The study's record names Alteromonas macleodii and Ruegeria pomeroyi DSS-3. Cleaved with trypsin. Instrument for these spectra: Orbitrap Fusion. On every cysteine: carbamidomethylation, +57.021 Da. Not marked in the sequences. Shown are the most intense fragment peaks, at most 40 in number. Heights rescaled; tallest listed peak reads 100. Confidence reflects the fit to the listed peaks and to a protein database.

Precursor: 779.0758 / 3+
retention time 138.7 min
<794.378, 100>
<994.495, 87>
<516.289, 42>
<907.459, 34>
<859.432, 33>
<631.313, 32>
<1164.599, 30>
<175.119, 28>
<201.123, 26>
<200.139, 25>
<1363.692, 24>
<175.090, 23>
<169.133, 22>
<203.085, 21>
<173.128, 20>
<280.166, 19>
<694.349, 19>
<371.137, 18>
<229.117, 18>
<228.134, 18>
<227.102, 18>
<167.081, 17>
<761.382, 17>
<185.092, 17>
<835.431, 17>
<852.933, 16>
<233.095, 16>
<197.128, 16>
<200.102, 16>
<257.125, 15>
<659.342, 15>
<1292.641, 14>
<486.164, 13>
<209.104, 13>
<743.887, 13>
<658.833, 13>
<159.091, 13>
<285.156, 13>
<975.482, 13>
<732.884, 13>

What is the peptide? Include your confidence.
AMTSAGLNLIAQGLSIYDNNLR
Certainty: almost certain

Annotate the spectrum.
175.119 y1, 516.289 y4, 631.313 y5, 794.378 y6, 907.459 y7, 994.495 y8, 1164.599 y10, 1363.692 y12, 203.085 b2, 859.432 b9, 175.090 a2, 173.128 int. LS-CO, 200.102 int. AQ, 200.139 int. LN-CO, 201.123 int. LS, 228.134 int. LN, 233.095 int. MT, 257.125 int. AQG, 285.156 int. GLN